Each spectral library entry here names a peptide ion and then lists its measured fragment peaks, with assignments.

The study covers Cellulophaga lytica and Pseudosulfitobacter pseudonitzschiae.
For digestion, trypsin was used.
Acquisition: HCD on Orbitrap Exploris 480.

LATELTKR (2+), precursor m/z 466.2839
101.071 119
110.071 60
112.087 29 Imm-R-NH3
119.082 283
120.081 35
129.066 37
129.102 322
130.086 82
136.075 107
143.118 247
147.113 153
157.134 164 a2
158.093 30 y1-NH3
159.092 39
170.060 29
171.113 69
173.128 511
175.119 219 y1
185.129 137 b2
185.165 40
187.145 57
195.076 130
197.129 33
199.181 27
200.140 48
201.124 103
202.084 31
202.119 40
204.134 32
212.104 30
213.088 47
215.139 44
218.151 39
228.136 32
230.114 292
231.099 45
232.141 51
240.136 39
246.156 306
258.145 35
260.199 36
274.188 190
299.137 57
317.146 65
319.198 35
351.705 62
361.187 44
365.217 54 y6-H2O++
366.717 81
371.677 49
372.181 55
374.222 183 y6++
400.736 94 y7-H2O++
404.259 81 y3
407.214 58
409.738 136 y7++
414.238 39
423.260 110
427.705 28
432.220 90
434.241 27
457.272 146
457.765 118 precursor-NH3++
458.237 30
459.256 40
460.276 48
503.256 301
517.346 150 y4
531.291 152
560.369 51
562.320 32
586.330 32
616.343 214
620.282 31
632.297 121
645.332 61
646.393 117 y5
647.383 33
675.400 43
688.390 66
689.378 52
690.352 28
699.385 37
703.374 999
714.414 50
715.404 39
717.398 44
730.439 38
732.425 467
733.415 38
742.355 29
743.332 100
745.350 49
747.437 418 y6
760.359 164
803.432 36
814.410 90
818.477 175 y7
819.469 48
859.447 33
Posterior probability: 99%

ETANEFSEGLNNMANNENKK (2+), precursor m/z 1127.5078
124.337 46
125.283 63
125.338 116
125.394 46
129.102 64 y1-H2O
147.112 64 y1
186.088 116 int AN
213.085 75 b2-H2O
226.118 39
231.097 40 b2
238.117 40
243.144 52 int NK
244.093 133 int NE
275.206 75 y2
284.122 72 b3-H2O
287.132 45
315.130 118 int ANE
353.143 56
370.168 48
371.154 40
389.251 161 y3
391.161 107 int NEF
398.168 199 b4-H2O
399.151 77 b4-NH3
416.178 182 b4
417.172 55
500.197 80
509.193 48
510.179 77
517.223 46 a5
518.301 84 y4
527.211 429 b5-H2O
528.202 194 b5-NH3
545.221 332 b5
615.298 53 y5-NH3
629.246 55
632.339 190 y5
647.263 82
657.250 100
664.279 65
674.276 152 b6-H2O
675.269 101 b6-NH3
692.286 138 b6
729.343 69 y6-NH3
743.289 80
744.272 61
746.382 356 y6
761.309 89 b7-H2O
762.292 67 b7-NH3
779.314 65 b7
781.857 77 y14++
800.396 79 y7-NH3
817.417 472 y7
847.381 39
855.409 140 y15++
873.324 60
890.343 69 b8-H2O
908.361 47 b8
911.417 78 y16-NH3++
919.919 100 y16++
931.397 53
947.359 72 b9-H2O
948.463 185 y8
965.378 60 b9
968.423 43 y17-NH3++
976.946 108 y17++
977.442 187 y17++ isotope
1003.938 53 y18-NH3++
1004.419 49
1012.461 162 y18++
1012.962 240 y18++ isotope
1013.438 73
1045.446 73 b19-H2O++
1060.457 39 b10-H2O
1062.505 282 y9
1063.493 205
1063.970 49
1078.454 45 b10
1110.001 176
1110.488 230
1118.513 476 precursor-H2O++
1119.002 999 precursor-NH3++
1119.971 175
1142.497 44
1159.514 144 y10-NH3
1160.503 61
1176.544 427 y10
1178.515 42
1289.619 156 y11
1329.617 144 y12-NH3
1346.651 592 y12
1348.626 66
1458.656 97 y13-NH3
1475.686 198 y13
1545.712 136 y14-NH3
1562.726 424 y14
1692.739 62 y15-NH3
1709.792 153 y15
1711.774 55
1839.828 42
Posterior probability: 99%

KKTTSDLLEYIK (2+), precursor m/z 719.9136
101.071 37
101.108 101 a1
102.055 39 Imm-E
110.071 307
120.081 190
129.102 999 y1-H2O
130.086 159 y1-NH3
131.407 39
136.076 325 Imm-Y
147.113 406 y1
159.092 128
165.070 43
173.128 213
185.130 39
193.110 82
201.123 97
212.105 38
216.135 36
217.139 63
222.161 38
234.146 159
240.172 63 b2-NH3
241.113 38
242.189 48 y2-H2O
249.162 89
257.164 38
257.197 258 b2
260.197 169 y2
269.110 78
276.105 78
315.203 289
332.200 93
348.161 67
358.248 60 b3
381.215 38
423.261 184 y3
461.277 65
476.223 45
499.162 45
501.285 71
508.788 127 b9++
552.309 133 y4
567.286 44
576.324 51
590.319 199 b10++
601.787 42
612.255 45
619.304 56
619.809 71
634.335 37
646.864 98 b11++
655.864 372 y11++
661.356 60 b6
665.397 67 y5
686.362 40
702.382 84
703.396 92
710.365 45
710.913 307 precursor-H2O++
711.403 329 precursor-NH3++
711.886 101
742.372 41
778.479 112 y6
814.447 57
827.376 60
831.459 98
887.533 77 b8
888.492 60
893.495 113 y7
900.478 43
923.451 71
940.954 37
941.465 52
956.461 46
962.505 115 y8-H2O
980.531 179 y8
981.549 45
1016.563 210 b9
1017.579 83
1051.549 43
1052.532 39
1058.411 59
1066.561 37
1073.547 49
1081.581 290 y9
1082.600 61
1090.551 101
1155.572 37
1161.623 43 b10-H2O
1164.617 145 y10-H2O
1165.637 56
1170.502 102
1179.626 323 b10
1182.626 931 y10
1237.611 70
1292.718 172 b11
1293.750 61
1301.574 86
1310.725 196 y11
1311.755 73
Posterior probability: 99%

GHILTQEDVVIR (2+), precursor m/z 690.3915
104.053 41
110.071 23 Imm-H
118.171 38
119.181 22
120.081 25
127.625 24
129.102 886
130.736 24
159.076 19
167.093 77 a2
175.120 67 y1
178.062 90
186.088 36
187.108 66
195.065 28
195.088 729 b2
200.139 36
201.123 54
204.135 422
211.108 19
228.135 25
242.187 77
273.119 53
280.178 37 a3
290.164 25 b3-H2O
308.172 468 b3
317.219 59
386.207 32
387.272 24 y3
388.218 25
393.259 25 a4
402.193 23
421.255 80 b4
422.203 19
431.263 28
439.713 38
458.151 51
461.234 23
466.228 30
475.254 54
486.343 98 y4
502.296 25
504.290 25 b5-H2O
518.255 31
522.304 21 b5
523.744 27
531.233 33
532.256 149
557.224 33
566.286 40
574.798 20
588.798 61
589.318 73
601.368 59 y5
612.324 67
625.314 32
644.331 63
661.864 32
672.865 156
678.305 66
680.883 21
681.370 86
681.850 199
702.407 22
711.386 33
730.411 83 y6
763.393 39
791.388 205
818.378 33
824.477 28
849.494 64
850.499 77
858.473 158 y7
859.463 36
860.409 36
878.417 129
906.433 20
920.519 23
921.469 81
931.451 20
949.458 277
959.268 22
959.516 452 y8
966.482 24
993.490 21
1021.572 24
1022.572 39
1035.505 87
1046.485 37
1055.590 20
1063.501 999
1072.601 618 y9
1148.589 670
1150.638 43
1159.566 52
1167.687 19
1176.245 25
1176.585 610
1185.689 378 y10
1193.608 25
Posterior probability: 90%

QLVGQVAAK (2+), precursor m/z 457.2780
101.071 72 a1
101.108 44 Imm-K
110.072 49
120.081 37
129.065 33
129.102 746 y1-H2O
130.066 26
130.087 120 y1-NH3
136.076 31
147.113 228 y1
159.092 45
166.061 30
173.129 24
183.150 34
186.088 53 int GQ
196.144 205
197.129 253
200.140 25 y2-H2O
201.124 45 y2-NH3
214.155 330 a2
218.150 160 y2
224.139 130 b2-H2O
225.124 66 b2-NH3
226.119 77
226.155 26
228.172 31
229.118 26
242.150 96 b2
244.134 32
244.164 124
251.151 46
258.161 108
261.157 41
270.109 34
285.157 140 int VGQ
286.156 67
289.187 203 y3
296.197 46
298.154 79
323.209 33 b3-H2O
324.192 79 b3-NH3
336.705 113 y7++
341.219 34 b3
355.196 30
356.191 70 int GQVA
381.214 24 b4-NH3
383.196 26
388.255 178 y4
393.231 76
397.222 34
414.252 48
414.715 97
419.229 36
427.230 56
439.907 28
440.256 25
446.234 56
448.272 940 precursor-H2O++
449.268 35
451.583 122
451.916 94
452.252 40
455.262 40
478.760 109
498.307 25 a5
499.284 31 y5-NH3
508.287 110 b5-H2O
509.276 53 b5-NH3
511.282 28
516.316 84 y5
519.790 33
526.302 50 b5
546.795 33
555.305 25
556.310 50 y6-NH3
557.332 26
559.339 53
568.275 32
573.335 999 y6
607.357 115 b6-H2O
608.340 34 b6-NH3
621.336 79
668.358 30
672.405 725 y7
678.394 138 b7-H2O
683.320 30
685.383 41
688.401 70
696.368 33
731.369 43
749.433 100 b8-H2O
756.401 23
767.440 30 b8
785.457 272
795.447 22
800.413 99
810.413 22
811.405 55
828.421 342
910.471 23
Posterior probability: 99%

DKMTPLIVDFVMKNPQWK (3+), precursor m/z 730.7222
102.055 51
104.053 49 Imm-M
110.071 60
120.081 326 Imm-F
129.102 999 y1-H2O
129.114 60
130.086 91 y1-NH3
133.086 67
136.076 128
147.113 177 y1
159.092 129 Imm-W
183.150 125 int PL-CO
184.109 46
185.165 64 int IV-CO
191.117 67
198.124 63
209.093 143
211.144 252 int PL
213.160 69 int IV
219.113 59
226.119 369 b2-H2O
227.101 50 b2-NH3
244.129 262 b2
256.131 117
263.103 45 int DF
274.141 51
283.176 49
288.138 66
312.191 80 int TPL
324.228 149 int PLI
327.163 56
328.188 53 int IVD
333.194 178 y2
357.160 155 b3-H2O
371.228 48
375.168 157 b3
388.254 46
389.186 90
407.261 44
423.296 46 int PLIV
425.278 64 int TPLI
458.205 83 b4-H2O
461.243 50 y3
466.246 96 y7++
476.217 259 b4
501.304 52
538.323 127 int PLIVD
544.798 52
558.300 363 y4
589.314 92 y9++
617.361 50
639.373 50
646.828 45 y10++
672.345 232 y5
686.348 132 b6
687.369 67 y11-H2O++
692.381 65 y17+++
696.357 67 y11++
696.868 63
724.713 89 precursor-H2O+++
752.902 110 y12++
782.932 52
784.449 51
799.443 79 b7
800.439 206 y6
809.448 46 y13++
829.352 47
844.526 209
857.974 649 y14++
871.491 50
886.493 50
893.865 88
898.492 59 b8
908.504 257 y15++
908.997 347
929.994 64
931.482 288 y7
932.469 134
965.517 46 y16-NH3++
966.014 66 y16-NH3++ isotope
974.020 216 y16++
991.592 113
995.513 51 b9-H2O
1013.534 116 b9
1016.582 43
1020.526 71
1030.553 139 y8
1031.542 81
1087.604 133
1088.595 269
1089.584 48
1120.637 93
1144.620 44
1160.612 91 b10
1177.623 104 y9
1233.737 181
1259.671 71 b11
1292.654 230 y10
1332.800 55
1391.720 193 y11
Posterior probability: 99%